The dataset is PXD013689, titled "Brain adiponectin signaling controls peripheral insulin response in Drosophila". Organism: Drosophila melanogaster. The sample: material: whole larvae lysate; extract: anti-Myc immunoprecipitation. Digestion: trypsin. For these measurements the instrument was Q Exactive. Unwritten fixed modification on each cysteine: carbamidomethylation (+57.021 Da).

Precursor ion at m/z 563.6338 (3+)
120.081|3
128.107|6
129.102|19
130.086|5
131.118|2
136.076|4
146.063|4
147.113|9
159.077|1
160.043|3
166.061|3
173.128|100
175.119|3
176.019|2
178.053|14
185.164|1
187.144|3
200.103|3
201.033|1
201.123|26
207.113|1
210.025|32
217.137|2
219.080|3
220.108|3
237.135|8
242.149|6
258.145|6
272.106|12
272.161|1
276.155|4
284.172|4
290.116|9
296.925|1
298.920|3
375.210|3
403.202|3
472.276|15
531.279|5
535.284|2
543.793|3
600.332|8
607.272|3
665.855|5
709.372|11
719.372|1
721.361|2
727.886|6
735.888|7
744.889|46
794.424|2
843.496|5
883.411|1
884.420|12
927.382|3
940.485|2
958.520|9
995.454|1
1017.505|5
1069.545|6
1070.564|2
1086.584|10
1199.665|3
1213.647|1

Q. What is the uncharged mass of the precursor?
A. From (m/z − 1.00728) × 3 we get 1687.880 Da.

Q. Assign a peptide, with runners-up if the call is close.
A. TVASMIQDDKKPVEK (confidence 99%)

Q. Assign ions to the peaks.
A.
y1: 147.11
y2: 276.16
y4: 472.28
y7: 843.50
y8: 958.52
y9: 1086.58
y9(2+): 543.79
y10: 1199.67
y10(2+): 600.33
y11(2+): 665.86
y12(2+): 709.37
y13(2+): 744.89
y14(2+): 794.42
b2: 201.12
b3: 272.16
y1-18: 129.10
y1-17: 130.09
y2-18: 258.15
y9-17: 1069.55
y9-17(2+): 535.28
y13-18(2+): 735.89
a2: 173.13
internal AS: 159.08
internal SM: 219.08
internal IQ: 242.15
internal ASM-18: 272.11
internal ASM: 290.12
internal ASMI: 403.20

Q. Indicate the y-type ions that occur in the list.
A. y1, y2, y4, y7, y8, y9, y10, y11, y12, y13 and y14.

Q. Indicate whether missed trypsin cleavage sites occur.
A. 1 found, after K10.